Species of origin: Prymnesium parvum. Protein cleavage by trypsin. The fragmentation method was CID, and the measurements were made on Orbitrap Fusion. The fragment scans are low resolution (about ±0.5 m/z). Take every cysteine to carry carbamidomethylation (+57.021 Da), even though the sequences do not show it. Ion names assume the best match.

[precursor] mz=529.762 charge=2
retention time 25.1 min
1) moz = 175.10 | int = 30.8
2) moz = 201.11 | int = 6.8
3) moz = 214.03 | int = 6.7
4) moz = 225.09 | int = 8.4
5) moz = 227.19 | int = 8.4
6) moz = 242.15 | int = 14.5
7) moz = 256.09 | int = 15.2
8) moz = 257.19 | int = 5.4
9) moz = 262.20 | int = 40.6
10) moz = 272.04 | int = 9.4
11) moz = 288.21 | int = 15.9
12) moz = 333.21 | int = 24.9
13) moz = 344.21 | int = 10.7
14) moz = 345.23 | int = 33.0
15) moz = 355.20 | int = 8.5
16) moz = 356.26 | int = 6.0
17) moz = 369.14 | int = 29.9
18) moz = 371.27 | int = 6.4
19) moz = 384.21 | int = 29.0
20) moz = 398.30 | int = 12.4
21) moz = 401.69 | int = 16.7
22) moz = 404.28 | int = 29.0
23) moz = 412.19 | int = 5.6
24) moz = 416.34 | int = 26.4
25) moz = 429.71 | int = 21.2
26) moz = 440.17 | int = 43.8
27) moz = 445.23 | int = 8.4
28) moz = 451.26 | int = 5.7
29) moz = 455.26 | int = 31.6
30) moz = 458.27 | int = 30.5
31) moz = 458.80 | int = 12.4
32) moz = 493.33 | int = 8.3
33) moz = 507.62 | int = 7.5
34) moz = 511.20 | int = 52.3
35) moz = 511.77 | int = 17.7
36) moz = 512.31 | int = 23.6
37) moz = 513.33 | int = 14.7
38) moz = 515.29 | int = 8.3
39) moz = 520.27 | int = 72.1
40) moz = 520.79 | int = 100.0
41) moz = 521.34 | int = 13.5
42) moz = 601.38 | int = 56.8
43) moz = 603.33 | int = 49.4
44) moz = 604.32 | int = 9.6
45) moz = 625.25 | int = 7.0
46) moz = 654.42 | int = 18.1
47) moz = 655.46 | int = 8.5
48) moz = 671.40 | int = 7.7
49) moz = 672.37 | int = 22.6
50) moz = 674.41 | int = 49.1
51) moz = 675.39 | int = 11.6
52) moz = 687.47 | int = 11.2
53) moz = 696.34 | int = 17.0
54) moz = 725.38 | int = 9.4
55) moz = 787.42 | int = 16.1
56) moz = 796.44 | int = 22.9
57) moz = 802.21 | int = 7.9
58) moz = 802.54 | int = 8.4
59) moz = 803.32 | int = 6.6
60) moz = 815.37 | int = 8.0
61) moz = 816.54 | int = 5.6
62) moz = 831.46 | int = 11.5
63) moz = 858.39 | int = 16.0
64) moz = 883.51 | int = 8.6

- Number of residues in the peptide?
  Peptide length = 11 residues.

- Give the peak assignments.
  * 175.10 = y1
* 201.11 = b2
* 272.04 = b3
* 288.21 = y2
* 345.23 = y3
* 369.14 = b4-H2O
* 398.30 = y4-H2O
* 416.34 = y4
* 429.71 = y9++
* 440.17 = b5-H2O
* 458.27 = b5
* 511.20 = b6-H2O
* 520.79 = parent-H2O++
* 601.38 = y6
* 625.25 = b7-H2O
* 672.37 = y7
* 696.34 = b8-H2O
* 787.42 = y8
* 858.39 = y9

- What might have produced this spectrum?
  * EAADAANAGLR [very high]